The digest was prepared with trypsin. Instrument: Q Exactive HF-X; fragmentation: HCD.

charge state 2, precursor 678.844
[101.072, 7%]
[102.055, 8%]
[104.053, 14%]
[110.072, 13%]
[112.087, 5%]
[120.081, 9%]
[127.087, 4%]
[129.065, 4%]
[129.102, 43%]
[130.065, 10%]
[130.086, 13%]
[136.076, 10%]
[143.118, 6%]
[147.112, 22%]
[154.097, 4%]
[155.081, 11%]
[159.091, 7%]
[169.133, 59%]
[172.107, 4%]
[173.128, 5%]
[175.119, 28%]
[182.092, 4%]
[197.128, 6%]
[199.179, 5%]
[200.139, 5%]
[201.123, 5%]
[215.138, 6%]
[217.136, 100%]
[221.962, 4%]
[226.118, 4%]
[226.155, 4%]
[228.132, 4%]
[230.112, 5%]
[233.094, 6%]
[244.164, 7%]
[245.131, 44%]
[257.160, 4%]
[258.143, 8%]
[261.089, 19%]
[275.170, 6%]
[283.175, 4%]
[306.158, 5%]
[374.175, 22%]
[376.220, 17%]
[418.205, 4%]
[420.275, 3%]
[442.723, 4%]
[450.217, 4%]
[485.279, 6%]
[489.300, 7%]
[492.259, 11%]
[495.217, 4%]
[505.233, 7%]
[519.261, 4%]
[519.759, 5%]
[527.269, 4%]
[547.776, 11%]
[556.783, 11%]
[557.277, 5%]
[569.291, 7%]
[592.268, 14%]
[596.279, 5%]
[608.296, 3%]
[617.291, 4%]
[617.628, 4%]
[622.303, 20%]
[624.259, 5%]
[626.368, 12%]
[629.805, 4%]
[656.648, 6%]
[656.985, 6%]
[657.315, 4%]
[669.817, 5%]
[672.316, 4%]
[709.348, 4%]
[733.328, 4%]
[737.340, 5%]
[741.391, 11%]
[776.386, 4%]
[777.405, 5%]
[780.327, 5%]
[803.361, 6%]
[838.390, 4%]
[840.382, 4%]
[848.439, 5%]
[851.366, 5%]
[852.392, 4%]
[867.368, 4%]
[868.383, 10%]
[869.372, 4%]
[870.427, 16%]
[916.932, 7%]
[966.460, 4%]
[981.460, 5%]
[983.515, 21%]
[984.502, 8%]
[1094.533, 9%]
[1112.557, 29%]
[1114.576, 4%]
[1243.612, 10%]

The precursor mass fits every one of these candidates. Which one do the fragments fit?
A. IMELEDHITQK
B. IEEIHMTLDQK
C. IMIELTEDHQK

Candidate A: IMELEDHITQK. Matched b and y ions stand at 17 for A, 5 for B and 8 for C.

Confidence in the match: firm
Fragment ions: 147.112 (y(1)+), 275.170 (y(2)+), 376.220 (y(3)+), 489.300 (y(4)+), 626.368 (y(5)+), 741.391 (y(6)+), 870.427 (y(7)+), 983.515 (y(8)+), 492.259 (y(8)++), 1112.557 (y(9)+), 556.783 (y(9)++), 1243.612 (y(10)+), 622.303 (y(10)++), 245.131 (b(2)+), 374.175 (b(3)+), 868.383 (b(7)+), 981.460 (b(8)+), 129.102 (y(1)-H2O+), 130.086 (y(1)-NH3+), 257.160 (y(2)-H2O+), 258.143 (y(2)-NH3+), 1094.533 (y(9)-H2O+), 547.776 (y(9)-H2O++), 217.136 (a(2)+), 197.128 (IT-H2O internal), 215.138 (IT internal), 230.112 (TQ internal), 233.094 (ME-CO internal), 261.089 (ME internal), 495.217 (LEDH internal), 101.072 (imm. Q), 102.055 (imm. E), 104.053 (imm. M), 110.072 (imm. H)